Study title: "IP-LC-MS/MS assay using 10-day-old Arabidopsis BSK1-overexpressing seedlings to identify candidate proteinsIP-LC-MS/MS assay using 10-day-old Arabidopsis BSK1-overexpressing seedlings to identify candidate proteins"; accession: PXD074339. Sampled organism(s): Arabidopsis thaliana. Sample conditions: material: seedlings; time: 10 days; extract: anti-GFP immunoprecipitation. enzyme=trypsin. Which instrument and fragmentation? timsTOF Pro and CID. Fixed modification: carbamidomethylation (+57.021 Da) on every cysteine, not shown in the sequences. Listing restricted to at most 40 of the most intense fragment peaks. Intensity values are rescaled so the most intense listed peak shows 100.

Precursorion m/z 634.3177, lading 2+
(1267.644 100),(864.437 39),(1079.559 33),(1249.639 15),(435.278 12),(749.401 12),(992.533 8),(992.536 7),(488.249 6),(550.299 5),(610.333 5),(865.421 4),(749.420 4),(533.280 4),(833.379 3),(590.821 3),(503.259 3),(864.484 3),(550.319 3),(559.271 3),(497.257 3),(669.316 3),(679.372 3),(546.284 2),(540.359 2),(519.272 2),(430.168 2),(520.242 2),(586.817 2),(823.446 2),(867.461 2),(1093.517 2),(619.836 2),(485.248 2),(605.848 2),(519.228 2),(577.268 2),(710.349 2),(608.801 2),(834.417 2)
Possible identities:
- STSKDAQDLFR (prob. 99%)
Formula: C53H86N16O20
Intensity explained: 71%
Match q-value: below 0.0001
Measured neutral mass: 1266.621 Da
Labelled peaks:
435.278	y3
488.249	y8-NH3 2+
533.280	y4-NH3
550.299	y4
749.401	y6
833.379	b8
864.437	y7
992.533	y8
1079.559	y9
1093.517	b10
1267.644	precursor